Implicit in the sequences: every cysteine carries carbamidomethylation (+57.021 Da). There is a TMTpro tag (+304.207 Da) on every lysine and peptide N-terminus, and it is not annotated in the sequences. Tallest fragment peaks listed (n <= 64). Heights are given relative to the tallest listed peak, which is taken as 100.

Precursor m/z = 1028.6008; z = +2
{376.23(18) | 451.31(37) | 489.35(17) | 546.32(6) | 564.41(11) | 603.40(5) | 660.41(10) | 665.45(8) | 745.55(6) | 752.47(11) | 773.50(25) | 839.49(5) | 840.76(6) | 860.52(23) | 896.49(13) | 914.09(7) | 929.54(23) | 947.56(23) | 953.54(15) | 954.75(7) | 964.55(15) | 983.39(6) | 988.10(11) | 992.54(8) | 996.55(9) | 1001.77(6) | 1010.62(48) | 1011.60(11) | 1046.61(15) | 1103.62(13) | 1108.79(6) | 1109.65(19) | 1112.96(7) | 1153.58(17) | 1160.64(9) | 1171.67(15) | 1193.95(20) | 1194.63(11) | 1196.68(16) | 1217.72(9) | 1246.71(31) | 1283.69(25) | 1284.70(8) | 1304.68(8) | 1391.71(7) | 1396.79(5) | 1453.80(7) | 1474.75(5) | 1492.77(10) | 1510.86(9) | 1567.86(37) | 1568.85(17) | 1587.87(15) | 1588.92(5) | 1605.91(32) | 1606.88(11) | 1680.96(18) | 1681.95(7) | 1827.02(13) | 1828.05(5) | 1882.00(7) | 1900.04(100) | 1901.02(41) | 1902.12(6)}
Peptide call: AIGGGLSSVGGGSSTIK [99%]
Modifications: only the fixed ones; Molecular formula: C76[13C]14H156N20[15N]4O29; Calculated monoisotopic mass: 2055.1821 Da; Precursor error: +2.4 ppm; Intensity explained: 64%; Bond coverage: 16 of 16; Precursor neutral mass: 2055.187 Da
Identified fragments:
- 451.31: y1
- 564.41: y2
- 665.45: y3
- 752.47: y4
- 839.49: y5
- 896.49: y6
- 953.54: y7
- 1010.62: y8
- 1109.65: y9
- 1196.68: y10
- 1283.69: y11
- 1396.79: y12
- 1453.80: y13
- 1510.86: y14
- 1567.86: y15
- 1680.96: y16
- 376.23: b1
- 489.35: b2
- 546.32: b3
- 603.40: b4
- 660.41: b5
- 773.50: b6
- 860.52: b7
- 947.56: b8
- 1046.61: b9
- 1103.62: b10
- 1160.64: b11
- 1217.72: b12
- 1304.68: b13
- 1391.71: b14
- 1492.77: b15
- 1605.91: b16
- 992.54: y8-H2O
- 929.54: b8-H2O
- 1474.75: b15-H2O
- 1587.87: b16-H2O
- 745.55: a6
- 1011.60: y8 isotope
- 1284.70: y11 isotope
- 1568.85: y15 isotope
- 1588.92: b16-H2O isotope
- 1606.88: b16 isotope
- 1681.95: y16 isotope

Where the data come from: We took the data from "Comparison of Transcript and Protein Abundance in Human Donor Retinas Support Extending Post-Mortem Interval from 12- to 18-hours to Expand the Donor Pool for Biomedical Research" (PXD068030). Biological source: Homo sapiens. Cleavage enzyme: trypsin. Peptides were fragmented with CID and the spectra were recorded on Orbitrap Eclipse. MS2 resolution: low (0.5 m/z tolerance).